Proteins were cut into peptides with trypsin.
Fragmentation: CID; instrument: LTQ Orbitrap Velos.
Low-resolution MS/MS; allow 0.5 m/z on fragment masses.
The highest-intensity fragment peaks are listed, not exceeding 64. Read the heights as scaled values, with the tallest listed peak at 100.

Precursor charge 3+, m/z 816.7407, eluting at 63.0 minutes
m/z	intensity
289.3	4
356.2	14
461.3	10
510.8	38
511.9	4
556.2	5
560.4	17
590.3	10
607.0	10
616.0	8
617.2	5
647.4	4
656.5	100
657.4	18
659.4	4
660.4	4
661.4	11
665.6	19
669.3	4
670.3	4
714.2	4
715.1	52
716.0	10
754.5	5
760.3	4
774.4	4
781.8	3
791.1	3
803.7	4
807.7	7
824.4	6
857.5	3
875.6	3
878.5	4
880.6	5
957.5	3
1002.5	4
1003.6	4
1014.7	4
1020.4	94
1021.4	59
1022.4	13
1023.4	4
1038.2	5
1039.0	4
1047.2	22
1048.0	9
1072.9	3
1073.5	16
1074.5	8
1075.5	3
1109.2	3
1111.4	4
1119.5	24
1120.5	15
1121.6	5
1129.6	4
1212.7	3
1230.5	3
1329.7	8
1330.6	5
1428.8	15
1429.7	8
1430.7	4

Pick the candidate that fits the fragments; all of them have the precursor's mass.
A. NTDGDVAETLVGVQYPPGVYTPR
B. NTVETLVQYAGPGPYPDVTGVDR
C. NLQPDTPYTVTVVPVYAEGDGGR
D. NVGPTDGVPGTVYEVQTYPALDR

NLQPDTPYTVTVVPVYAEGDGGR, candidate C.

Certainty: 0.99
Fragment assignments:
289.3 → y3
461.3 → y5
590.3 → y6
661.4 → y7
824.4 → y8
1020.4 → y10
510.8 → y10++
1119.5 → y11
560.4 → y11++
760.3 → y15++
1047.2 → y20++
356.2 → b3
669.3 → b6
1129.6 → b10
1230.5 → b11
616.0 → b11++
1329.7 → b12
665.6 → b12++
1428.8 → b13
715.1 → b13++
1109.2 → b21++
1212.7 → b11-H2O
607.0 → b11-H2O++
656.5 → b12-H2O++
754.5 → b14-H2O++
1021.4 → y10 isotope
1120.5 → y11 isotope
1330.6 → b12 isotope
1429.7 → b13 isotope